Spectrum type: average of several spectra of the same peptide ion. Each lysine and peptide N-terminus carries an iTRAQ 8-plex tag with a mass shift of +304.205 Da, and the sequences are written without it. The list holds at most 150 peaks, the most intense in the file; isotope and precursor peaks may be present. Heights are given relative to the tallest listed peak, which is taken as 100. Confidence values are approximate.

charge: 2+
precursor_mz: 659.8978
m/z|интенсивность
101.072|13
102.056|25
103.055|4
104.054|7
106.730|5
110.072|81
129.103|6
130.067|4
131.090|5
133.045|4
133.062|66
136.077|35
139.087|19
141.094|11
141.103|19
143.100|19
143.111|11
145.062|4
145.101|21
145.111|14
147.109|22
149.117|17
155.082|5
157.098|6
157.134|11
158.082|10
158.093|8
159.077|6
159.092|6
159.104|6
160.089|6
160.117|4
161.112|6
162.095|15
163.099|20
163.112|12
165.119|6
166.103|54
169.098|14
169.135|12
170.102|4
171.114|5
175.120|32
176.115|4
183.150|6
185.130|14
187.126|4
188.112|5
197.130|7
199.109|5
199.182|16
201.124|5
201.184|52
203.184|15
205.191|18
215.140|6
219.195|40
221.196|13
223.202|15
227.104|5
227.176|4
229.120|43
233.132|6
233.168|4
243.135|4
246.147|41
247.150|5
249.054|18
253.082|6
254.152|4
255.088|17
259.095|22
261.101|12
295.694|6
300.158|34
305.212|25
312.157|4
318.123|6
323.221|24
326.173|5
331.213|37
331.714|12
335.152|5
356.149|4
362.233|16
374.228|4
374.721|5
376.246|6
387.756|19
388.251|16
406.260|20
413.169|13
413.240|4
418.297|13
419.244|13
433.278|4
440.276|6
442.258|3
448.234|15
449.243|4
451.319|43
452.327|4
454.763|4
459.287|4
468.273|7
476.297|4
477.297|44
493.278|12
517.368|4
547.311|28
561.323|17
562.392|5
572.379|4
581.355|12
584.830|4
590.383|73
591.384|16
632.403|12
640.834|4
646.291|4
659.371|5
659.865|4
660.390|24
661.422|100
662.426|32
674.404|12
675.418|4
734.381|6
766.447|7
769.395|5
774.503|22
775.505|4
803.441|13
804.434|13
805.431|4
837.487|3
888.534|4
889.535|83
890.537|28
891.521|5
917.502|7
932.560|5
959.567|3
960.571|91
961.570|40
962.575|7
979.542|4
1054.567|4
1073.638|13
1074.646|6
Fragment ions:
  133.062 y1
  229.120 y2-NH3
  246.147 y2
  247.150 y2 iso1
  300.158 internal AID
  305.212 cleaved tag
  406.260 b1
  413.240 y4-NH3
  459.287 b2-H2O
  477.297 b2
  562.392 a3
  572.379 b3-H2O
  590.383 b3
  591.384 b3 iso1
  774.503 b5
  775.505 b5 iso1
  889.535 b6
  890.537 b6 iso1
  960.571 b7
  961.570 b7 iso1
  962.575 b7 iso2
  1073.638 b8
  1074.646 b8 iso1
Ranked matches: {"TALAIDAIIN": 0.99}
PTMs: only the fixed ones; Elemental formula: C52[13C]7H103N14[15N]O18; Monoisotopic mass: 1317.7811 Da; Bond coverage: 8 of 9; From protein: ATP synthase subunit alpha (atpA, P0ABB0)

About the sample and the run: Sample species: Escherichia coli. Fragmentation | HCD.